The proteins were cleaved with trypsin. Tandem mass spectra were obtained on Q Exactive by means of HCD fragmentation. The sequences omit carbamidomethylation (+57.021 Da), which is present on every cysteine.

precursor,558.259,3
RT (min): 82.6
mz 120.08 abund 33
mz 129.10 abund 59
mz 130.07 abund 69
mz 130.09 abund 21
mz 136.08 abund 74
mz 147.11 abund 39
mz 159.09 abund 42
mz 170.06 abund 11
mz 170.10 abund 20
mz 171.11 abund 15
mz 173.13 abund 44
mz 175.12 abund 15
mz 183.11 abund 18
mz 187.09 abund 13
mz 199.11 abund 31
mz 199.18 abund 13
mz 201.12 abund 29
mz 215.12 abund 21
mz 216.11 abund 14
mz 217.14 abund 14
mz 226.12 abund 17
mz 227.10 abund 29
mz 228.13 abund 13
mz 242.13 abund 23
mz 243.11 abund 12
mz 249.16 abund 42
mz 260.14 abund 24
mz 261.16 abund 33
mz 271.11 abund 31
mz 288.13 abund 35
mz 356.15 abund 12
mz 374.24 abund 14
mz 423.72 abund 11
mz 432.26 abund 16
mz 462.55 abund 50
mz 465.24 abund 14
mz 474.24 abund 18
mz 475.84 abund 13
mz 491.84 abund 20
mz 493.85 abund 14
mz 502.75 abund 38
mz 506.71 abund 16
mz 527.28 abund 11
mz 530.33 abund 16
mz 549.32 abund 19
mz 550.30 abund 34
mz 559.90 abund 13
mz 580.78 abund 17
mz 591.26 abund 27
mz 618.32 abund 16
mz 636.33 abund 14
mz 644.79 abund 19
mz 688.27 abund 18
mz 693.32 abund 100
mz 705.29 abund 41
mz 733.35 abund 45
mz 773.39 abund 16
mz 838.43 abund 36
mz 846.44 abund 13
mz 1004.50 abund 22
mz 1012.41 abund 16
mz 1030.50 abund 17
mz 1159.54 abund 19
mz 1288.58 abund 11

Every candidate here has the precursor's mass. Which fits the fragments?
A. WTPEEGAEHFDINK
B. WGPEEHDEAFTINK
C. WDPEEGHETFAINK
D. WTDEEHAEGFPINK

The answer is WTPEEGAEHFDINK, option A.

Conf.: 0.99
Assignments:
- 147.11: y1
- 261.16: y2
- 374.24: y3
- 636.33: y5
- 773.39: y6
- 1030.50: y9
- 1159.54: y10
- 1288.58: y11
- 644.79: y11 2+
- 693.32: y12 2+
- 462.55: y12 3+
- 288.13: b2
- 129.10: y1-H2O
- 130.09: y1-NH3
- 618.32: y5-H2O
- 260.14: a2
- 356.15: internal PEE
- 120.08: imm. F
- 159.09: imm. W